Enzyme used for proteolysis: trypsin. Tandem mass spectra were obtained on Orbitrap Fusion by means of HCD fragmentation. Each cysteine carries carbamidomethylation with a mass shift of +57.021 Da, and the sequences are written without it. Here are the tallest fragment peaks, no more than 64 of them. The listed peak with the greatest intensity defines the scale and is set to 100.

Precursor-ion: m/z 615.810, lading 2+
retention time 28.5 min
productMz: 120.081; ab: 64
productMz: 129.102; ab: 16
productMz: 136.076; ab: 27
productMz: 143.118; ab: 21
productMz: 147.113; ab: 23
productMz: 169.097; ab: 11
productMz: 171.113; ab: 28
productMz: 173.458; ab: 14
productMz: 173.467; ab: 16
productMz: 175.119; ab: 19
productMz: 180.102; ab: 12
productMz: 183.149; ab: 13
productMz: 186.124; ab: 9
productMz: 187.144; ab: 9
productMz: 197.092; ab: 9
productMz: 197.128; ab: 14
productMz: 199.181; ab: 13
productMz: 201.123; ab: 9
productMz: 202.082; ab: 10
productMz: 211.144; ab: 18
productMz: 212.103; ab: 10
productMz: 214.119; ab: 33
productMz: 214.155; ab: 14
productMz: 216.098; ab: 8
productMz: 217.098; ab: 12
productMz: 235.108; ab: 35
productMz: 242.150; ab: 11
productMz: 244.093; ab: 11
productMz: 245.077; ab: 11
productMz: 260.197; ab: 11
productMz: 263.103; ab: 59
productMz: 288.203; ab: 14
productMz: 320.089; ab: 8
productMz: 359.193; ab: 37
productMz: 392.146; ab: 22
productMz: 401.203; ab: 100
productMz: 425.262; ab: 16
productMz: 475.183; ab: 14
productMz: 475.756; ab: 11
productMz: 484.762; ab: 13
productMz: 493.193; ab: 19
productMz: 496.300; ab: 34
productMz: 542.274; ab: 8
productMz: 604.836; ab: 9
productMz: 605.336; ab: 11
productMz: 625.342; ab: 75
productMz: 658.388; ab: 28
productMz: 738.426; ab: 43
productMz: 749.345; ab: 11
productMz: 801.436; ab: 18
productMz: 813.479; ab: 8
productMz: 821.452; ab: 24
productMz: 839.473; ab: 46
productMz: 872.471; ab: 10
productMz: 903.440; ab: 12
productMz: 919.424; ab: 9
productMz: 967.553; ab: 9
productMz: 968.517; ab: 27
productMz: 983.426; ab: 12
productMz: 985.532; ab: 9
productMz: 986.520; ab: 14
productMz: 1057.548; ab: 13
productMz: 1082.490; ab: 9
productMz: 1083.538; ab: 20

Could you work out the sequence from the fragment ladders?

For the precursor at m/z 615.810 in charge state 2+, the neutral mass is 1229.605 Da.

Stepping through the y ions from the C-terminus, beginning from water plus a proton (19.018):
y1 175.119: +156.101 = R
y2 288.203: +113.084 = L/I
y3 425.262: +137.059 = H
y4 496.300: +71.038 = A
y5 625.342: +129.042 = E
y6 738.426: +113.084 = L/I
y7 839.473: +101.047 = T
y8 968.517: +129.044 = E
y9 1083.538: +115.021 = D
From the last y ion to the intact peptide (MH+): 147.07 = F

b ions, from the N-terminus, starting at a proton (1.007):
b2 263.103: +262.096 = a mass that would fit D + F, or M + M
b3 392.146: +129.043 = E
b4 493.193: +101.047 = T

Matched to FDETIEAHIR, 1229.604 Da calc. The ladders do not distinguish L from I.

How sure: firm
Fragment annotation: {"y5+": 625.342, "immonium F": 120.081, "b2+": 263.103, "y7+": 839.473, "y6+": 738.426, "a2+": 235.108, "y4+": 496.300, "y8+": 968.517, "b3+": 392.146, "y9+": 1083.538, "b4+": 493.193, "y1+": 175.119, "y3+": 425.262, "y2+": 288.203, "b4-H2O+": 475.183, "y8++": 484.762, "y8-H2O++": 475.756, "DE internal": 245.077, "y9++": 542.274}